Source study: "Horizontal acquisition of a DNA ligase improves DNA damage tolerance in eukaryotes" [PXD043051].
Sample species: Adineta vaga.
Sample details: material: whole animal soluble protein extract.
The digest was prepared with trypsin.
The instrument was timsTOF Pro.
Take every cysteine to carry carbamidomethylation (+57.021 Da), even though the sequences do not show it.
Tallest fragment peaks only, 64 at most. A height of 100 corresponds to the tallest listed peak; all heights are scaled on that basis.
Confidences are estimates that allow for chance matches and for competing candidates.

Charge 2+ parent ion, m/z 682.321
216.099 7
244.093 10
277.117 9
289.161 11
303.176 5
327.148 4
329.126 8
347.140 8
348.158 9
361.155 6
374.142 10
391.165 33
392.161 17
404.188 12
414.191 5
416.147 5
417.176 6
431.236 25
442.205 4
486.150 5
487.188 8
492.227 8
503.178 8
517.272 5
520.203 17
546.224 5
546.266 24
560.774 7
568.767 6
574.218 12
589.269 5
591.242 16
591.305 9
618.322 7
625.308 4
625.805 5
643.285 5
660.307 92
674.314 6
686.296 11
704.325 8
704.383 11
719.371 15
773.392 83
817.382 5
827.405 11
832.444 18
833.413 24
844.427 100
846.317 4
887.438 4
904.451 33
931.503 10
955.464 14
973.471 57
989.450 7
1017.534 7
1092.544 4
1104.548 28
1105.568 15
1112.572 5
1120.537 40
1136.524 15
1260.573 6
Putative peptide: NEFEALNDQQR, secure, 99%
Elemental formula: C56H86N18O22
Monoisotopic mass: 1362.6164 Da
Backbone bonds with an ion: 8 of 10
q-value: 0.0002
Measured neutral mass: 1362.627 Da
Fragment ions:
303.176 y2
431.236 y3
546.266 y4
660.307 y5
773.392 y6
844.427 y7
973.471 y8
1120.537 y9
560.774 y9++
244.093 b2
391.165 b3
520.203 b4
591.242 b5
704.325 b6
643.285 y5-NH3
827.405 y7-NH3
955.464 y8-H2O
503.178 b4-NH3
574.218 b5-NH3
216.099 a2
277.117 EF internal
348.158 FEA internal